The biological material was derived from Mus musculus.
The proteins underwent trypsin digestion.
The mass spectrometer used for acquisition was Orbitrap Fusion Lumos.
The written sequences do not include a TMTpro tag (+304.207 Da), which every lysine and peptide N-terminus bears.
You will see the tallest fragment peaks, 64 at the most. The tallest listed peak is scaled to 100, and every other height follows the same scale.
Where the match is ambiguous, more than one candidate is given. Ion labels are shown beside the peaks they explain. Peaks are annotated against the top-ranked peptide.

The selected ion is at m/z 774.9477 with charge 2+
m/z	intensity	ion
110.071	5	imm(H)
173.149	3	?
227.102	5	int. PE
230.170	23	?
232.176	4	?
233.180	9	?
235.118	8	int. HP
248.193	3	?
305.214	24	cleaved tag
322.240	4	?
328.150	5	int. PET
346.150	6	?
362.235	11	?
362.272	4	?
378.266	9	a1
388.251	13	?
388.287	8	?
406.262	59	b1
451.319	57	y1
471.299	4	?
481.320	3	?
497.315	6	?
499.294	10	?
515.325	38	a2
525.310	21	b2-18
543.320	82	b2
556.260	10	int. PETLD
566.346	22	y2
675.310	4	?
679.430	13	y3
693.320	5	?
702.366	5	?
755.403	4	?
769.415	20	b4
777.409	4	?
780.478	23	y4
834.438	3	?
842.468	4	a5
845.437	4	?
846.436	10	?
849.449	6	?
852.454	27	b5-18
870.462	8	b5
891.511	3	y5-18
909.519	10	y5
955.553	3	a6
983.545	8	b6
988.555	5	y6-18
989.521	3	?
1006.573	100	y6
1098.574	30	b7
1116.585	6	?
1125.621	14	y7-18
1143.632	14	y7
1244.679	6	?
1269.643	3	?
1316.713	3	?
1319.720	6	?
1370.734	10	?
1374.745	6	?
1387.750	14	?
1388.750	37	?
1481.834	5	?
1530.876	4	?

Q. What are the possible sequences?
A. {"THPETLDK": "very high, 99%"}

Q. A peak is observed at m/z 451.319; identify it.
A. The signal at m/z 451.319 corresponds to y1, namely the last residue (K), charge 1+.

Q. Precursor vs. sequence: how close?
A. Theoretical m/z = 774.9475, thus error = +0.3 ppm.

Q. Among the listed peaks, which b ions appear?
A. b1, b2, b4, b5, b6 and b7.

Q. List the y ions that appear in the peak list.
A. y1, y2, y3, y4, y5, y6 and y7.